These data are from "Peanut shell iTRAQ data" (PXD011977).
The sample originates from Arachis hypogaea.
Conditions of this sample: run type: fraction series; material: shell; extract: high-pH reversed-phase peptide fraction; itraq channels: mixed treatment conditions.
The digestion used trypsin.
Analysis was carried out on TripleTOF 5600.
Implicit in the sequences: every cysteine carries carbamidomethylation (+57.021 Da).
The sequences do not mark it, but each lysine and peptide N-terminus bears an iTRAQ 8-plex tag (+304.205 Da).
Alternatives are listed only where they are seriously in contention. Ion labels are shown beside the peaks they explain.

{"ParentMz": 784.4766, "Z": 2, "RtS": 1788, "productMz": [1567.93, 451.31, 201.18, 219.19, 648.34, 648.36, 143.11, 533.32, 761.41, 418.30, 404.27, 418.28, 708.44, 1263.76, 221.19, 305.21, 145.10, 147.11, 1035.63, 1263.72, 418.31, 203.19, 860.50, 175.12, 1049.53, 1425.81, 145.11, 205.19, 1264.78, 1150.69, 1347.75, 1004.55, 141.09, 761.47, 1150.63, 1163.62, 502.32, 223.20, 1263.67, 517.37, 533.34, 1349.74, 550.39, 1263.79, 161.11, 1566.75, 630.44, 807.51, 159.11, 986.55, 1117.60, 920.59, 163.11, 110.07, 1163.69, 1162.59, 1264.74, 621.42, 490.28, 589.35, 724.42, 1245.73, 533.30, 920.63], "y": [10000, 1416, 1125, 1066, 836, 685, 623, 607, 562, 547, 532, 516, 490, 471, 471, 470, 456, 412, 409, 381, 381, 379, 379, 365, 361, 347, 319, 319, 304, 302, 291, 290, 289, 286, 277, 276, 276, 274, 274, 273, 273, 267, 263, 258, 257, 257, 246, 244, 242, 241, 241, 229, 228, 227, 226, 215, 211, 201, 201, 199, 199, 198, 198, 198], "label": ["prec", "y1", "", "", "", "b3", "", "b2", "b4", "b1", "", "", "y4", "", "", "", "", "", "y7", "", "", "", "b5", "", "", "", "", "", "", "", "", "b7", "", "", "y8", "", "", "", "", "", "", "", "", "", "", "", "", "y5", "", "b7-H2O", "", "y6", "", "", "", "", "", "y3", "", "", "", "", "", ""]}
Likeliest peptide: IDDIVSGIK (firm, 99%)
Elemental formula: C56[13C]14H122N16[15N]2O21; Theoretical neutral mass: 1566.9442 Da; Error: -3.6 ppm; Intensity explained: 49%; Backbone bonds with an ion: 8 of 8; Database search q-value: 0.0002; Precursor neutral mass: 1566.939 Da